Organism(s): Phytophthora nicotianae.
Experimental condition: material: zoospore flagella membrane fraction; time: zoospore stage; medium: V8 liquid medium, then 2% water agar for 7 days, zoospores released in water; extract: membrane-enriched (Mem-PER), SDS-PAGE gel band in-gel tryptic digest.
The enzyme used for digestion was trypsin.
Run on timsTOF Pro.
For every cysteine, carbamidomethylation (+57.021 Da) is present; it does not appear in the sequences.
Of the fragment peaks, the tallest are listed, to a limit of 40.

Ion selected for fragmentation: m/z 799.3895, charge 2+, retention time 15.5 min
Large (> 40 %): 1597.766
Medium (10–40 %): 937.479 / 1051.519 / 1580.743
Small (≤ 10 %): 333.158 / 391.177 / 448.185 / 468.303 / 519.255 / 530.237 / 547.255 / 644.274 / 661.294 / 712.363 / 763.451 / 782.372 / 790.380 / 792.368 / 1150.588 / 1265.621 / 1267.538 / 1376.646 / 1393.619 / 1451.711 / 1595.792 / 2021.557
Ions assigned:
333.16	b3
448.19	b4
519.26	a5
547.26	b5
644.27	b6-NH3
661.29	b6
712.36	y6
790.38	prec-H2O++
937.48	y8
1051.52	y9
1150.59	y10
1265.62	y11
1267.54	b11
1376.65	y12-NH3
1597.77	prec
Proposed peptides:
- GFQDVNPQDEHALK (very likely)
Elemental formula: C69H104N20O24 | Calculated monoisotopic mass: 1596.7532 Da | Error: +7.0 ppm | Share of listed intensity explained: 85% | Cleavages seen: 6 of 13 | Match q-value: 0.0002 | Observed mass: 1596.764 Da | Cleavage: one end was not made by the enzyme